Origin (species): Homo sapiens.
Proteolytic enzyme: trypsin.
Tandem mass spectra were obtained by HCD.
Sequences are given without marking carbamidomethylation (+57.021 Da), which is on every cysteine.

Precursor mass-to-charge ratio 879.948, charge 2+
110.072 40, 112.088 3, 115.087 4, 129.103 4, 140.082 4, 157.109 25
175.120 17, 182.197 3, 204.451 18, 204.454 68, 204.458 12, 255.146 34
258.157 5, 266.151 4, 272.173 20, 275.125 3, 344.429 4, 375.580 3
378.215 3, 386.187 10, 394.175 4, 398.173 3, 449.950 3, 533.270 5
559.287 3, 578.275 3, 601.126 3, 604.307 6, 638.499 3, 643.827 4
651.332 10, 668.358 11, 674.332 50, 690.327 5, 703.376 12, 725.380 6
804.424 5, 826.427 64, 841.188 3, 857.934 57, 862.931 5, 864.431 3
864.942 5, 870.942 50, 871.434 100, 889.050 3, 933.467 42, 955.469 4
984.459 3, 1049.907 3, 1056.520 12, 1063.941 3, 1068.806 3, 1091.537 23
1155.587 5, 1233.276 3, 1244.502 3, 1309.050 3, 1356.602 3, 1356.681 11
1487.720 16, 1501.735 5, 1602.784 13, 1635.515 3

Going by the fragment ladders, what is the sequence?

Precursor (2+) at m/z 879.948: neutral mass 1757.881 Da.

y series, read from the C-terminus, beginning at water plus a proton (19.018):
y1 175.120: +156.102 = R
y2 272.173: +97.053 = P
y ion 668.358: +396.185 = unidentified residues
y ion 725.380: +57.022 = G
y ion 826.427: +101.047 = T
y ion 955.469: +129.042 = E
y ion 1056.520: +101.051 = T
y ion 1155.587: +99.067 = V
y ion 1501.735: +346.148 = unidentified residues
y ion 1602.784: +101.049 = T
Going from the last y ion to the whole peptide (MH+): 156.10 = R

b ladder (N-terminus first), start = proton (1.007):
b2 258.157: +257.150 = a gap, perhaps E + K, or R + T
b ion 533.270: +275.113 = a gap, perhaps F + Q, or K + M(+15.99), or M(+15.99) + Q
b ion 604.307: +71.037 = A
b ion 703.376: +99.069 = V
b ion 804.424: +101.048 = T
b ion 933.467: +129.043 = E
b ion 1091.537: +158.070 = a gap, perhaps A + S, or G + T
b ion 1356.681: +265.144 = a gap, perhaps H + K
b ion 1487.720: +131.039 = M
From the final b ion to the whole peptide (MH+ minus water): 253.16 = a gap, perhaps P + R

Putting the steps together: RT[gap 275.113]AVTETG[gap 265.144]MPR. This is not a full sequence.

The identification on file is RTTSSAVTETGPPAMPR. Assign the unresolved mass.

- TSS: calculated 275.112, observed 275.113
- PPA: calculated 265.143, observed 265.144
Total: 1757.873 Da calculated, 1757.881 Da from the precursor.

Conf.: secure, 99%
Peak assignments: 175.120: y1 | 272.173: y2 | 668.358: y6 | 725.380: y7 | 826.427: y8 | 955.469: y9 | 1056.520: y10 | 1155.587: y11 | 1501.735: y15 | 1602.784: y16 | 258.157: b2 | 533.270: b5 | 604.307: b6 | 703.376: b7 | 804.424: b8 | 933.467: b9 | 1091.537: b11 | 1356.681: b14 | 1487.720: b15 | 157.109: y1-H2O | 255.146: y2-NH3 | 386.187: y3-NH3 | 651.332: y6-NH3 | 870.942: p-H2O++ | 871.434: p-NH3++ | 266.151: internal PPA | 112.088: imm R-NH3